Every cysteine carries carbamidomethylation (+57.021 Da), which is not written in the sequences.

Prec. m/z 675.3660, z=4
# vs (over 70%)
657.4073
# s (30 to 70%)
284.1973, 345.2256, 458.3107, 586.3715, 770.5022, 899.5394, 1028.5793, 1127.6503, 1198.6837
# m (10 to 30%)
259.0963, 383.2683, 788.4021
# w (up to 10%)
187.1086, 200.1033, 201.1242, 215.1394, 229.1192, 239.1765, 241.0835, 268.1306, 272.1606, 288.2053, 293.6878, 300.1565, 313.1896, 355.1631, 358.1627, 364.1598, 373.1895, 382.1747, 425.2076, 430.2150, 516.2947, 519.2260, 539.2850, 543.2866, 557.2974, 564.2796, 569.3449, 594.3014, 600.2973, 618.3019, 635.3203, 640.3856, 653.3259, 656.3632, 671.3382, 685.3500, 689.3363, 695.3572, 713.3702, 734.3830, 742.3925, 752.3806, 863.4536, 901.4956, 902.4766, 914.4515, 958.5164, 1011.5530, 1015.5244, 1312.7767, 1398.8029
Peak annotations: y2 = 288.2053, y3 = 345.2256, y4 = 458.3107, y5 = 586.3715, y5^2 = 293.6878, y6 = 657.4073, y7 = 770.5022, y8 = 899.5394, y9 = 1028.5793, y10 = 1127.6503, y11 = 1198.6837, y13 = 1398.8029, b3 = 284.1973, b4 = 383.2683, b8 = 788.4021, b9 = 901.4956, b10 = 958.5164, b11 = 1015.5244, y5-NH3 = 569.3449, y6-NH3 = 640.3856, y9-NH3 = 1011.5530, b7-H2O = 713.3702, int AQ = 200.1033, int SI = 201.1242, int VE = 229.1192, int EE-H2O = 241.0835, int EE = 259.0963, int TGI = 272.1606, int AVE = 300.1565, int LAQ = 313.1896, int VEE = 358.1627, int IVC = 373.1895, int PSTSIA = 557.2974
Matches:
* AVIVCSTGIGGPSTSIAVEELAQLGIR: very high
Modified residues: only the fixed ones
Molecular formula: C116H200N32O39S
Explained intensity: 83%
Bonds covered: 17 of 26
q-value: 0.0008
Measured neutral mass: 2697.435 Da
Order not fixed by the main ion series: A1-I3, C5-G8, P12-T14, S15-I16, I26-R27

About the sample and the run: This sample is of Enterobacter cloacae origin. Proteins were subjected to digestion with trypsin. Acquired on Q Exactive Plus. Note that fragments of known charge are reported as if singly charged.